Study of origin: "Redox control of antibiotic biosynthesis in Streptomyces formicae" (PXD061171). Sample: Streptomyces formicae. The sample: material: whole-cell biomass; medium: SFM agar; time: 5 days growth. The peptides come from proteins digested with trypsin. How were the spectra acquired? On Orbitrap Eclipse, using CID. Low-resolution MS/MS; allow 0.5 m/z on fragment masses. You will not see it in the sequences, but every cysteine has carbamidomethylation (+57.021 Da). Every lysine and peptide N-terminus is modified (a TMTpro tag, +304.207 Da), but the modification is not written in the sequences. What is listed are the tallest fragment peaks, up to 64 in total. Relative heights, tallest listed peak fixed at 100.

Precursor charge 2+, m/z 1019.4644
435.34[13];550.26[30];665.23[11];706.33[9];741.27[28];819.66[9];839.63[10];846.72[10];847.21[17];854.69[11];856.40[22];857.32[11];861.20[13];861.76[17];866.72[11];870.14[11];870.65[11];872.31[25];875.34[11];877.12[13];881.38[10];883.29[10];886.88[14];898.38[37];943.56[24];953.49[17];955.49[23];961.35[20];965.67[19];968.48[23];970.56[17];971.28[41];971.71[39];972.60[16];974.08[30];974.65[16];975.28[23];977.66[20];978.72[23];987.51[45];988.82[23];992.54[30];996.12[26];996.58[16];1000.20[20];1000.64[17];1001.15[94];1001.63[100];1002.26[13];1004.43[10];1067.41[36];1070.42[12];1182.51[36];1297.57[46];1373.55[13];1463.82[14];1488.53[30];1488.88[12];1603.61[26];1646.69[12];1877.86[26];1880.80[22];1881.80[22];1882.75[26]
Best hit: SSFDDDVSSEDDFLR
Match confidence: almost certain
Modified residues: only the fixed ones | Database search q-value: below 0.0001 | Protein match: Putative helicase protein (KY5_3109c, A0A291Q9F3) | Residues: 448-462 | Precursor neutral mass: 2036.914 Da | Residues whose order the peaks leave open: S2-D4, S9-E10, F13-R15
Peak identities:
435.34  y3+
550.26  y4+
665.23  y5+
741.27  b4+
856.40  b5+
857.32  b5+ isotope
881.38  y7+
953.49  b6-H2O+
968.48  y8+
971.28  b6+
1067.41  y9+
1070.42  b7+
1182.51  y10+
1297.57  y11+
1373.55  b10+
1488.53  b11+
1603.61  b12+
1646.69  y14+